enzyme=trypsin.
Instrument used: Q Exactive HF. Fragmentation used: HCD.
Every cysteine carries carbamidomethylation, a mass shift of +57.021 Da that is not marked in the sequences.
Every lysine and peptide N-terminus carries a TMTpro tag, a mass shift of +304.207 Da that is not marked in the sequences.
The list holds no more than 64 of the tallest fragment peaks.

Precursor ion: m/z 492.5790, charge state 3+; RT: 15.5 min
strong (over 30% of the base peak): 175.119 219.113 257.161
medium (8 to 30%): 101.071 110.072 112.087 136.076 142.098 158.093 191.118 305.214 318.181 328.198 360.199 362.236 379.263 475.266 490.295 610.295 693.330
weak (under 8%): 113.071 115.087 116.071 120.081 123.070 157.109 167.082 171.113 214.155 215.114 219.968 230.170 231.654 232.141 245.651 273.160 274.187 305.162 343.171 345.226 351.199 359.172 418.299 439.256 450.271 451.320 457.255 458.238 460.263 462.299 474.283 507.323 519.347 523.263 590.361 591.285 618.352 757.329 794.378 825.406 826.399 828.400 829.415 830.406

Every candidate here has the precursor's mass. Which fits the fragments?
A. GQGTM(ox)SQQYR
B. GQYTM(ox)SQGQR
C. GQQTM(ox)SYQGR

C (GQQTM(ox)SYQGR).

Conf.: 0.99
Fragment ions:
175.119  y1
232.141  y2
360.199  y3
523.263  y4
610.295  y5
757.329  y6
362.236  b1
490.295  b2
618.352  b3
157.109  y1-H2O
158.093  y1-NH3
215.114  y2-NH3
343.171  y3-NH3
693.330  y6-CH4SO
794.378  y7-CH4SO
462.299  a2
590.361  a3
101.071  Q immonium
112.087  R-NH3 immonium
136.076  Y immonium
305.214  intact tag